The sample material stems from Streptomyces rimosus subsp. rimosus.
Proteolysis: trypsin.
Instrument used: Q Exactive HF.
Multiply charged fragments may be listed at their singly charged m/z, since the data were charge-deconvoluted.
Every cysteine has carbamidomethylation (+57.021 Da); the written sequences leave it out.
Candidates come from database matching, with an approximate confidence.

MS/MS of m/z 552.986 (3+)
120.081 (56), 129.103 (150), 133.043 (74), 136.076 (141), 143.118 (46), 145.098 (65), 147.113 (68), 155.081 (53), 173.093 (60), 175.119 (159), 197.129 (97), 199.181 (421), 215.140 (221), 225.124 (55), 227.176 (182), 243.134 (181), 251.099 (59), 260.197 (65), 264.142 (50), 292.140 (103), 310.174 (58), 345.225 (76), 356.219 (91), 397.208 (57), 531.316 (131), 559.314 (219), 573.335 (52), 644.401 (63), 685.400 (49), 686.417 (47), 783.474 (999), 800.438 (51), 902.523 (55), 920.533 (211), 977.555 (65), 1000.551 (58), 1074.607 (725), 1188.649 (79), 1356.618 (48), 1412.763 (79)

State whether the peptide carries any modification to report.
Modifications to report: none.

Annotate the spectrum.
175.119: y1 +R | 345.225: y3 +GL | 573.335: y5 +VE | 686.417: y6 +L | 783.474: y7 +P | 920.533: y8 +H | 977.555: y9 +G | 1074.607: y10 +P | 1188.649: y11 +N | 227.176: b2 +IL | 356.219: b3 +E | 902.523: y8-18 | 1412.763: y13-18 | 199.181: a2 | 155.081: PG internal | 215.140: LE-28 internal | 225.124: LE-18 internal | 243.134: LE internal | 292.140: PGH internal

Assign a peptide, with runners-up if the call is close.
{"ILELNPGHPLVEGLR": "very high"}

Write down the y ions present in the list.
y1, y3, y5, y6, y7, y8, y9, y10 and y11.

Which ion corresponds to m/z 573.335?
m/z 573.335: y5, the last 5 residues (VEGLR), charge 1+.

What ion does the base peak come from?
The identity of the m/z 783.474 peak is y7: the last 7 residues (PLVEGLR), charge 1+.

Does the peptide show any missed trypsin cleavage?
No, none.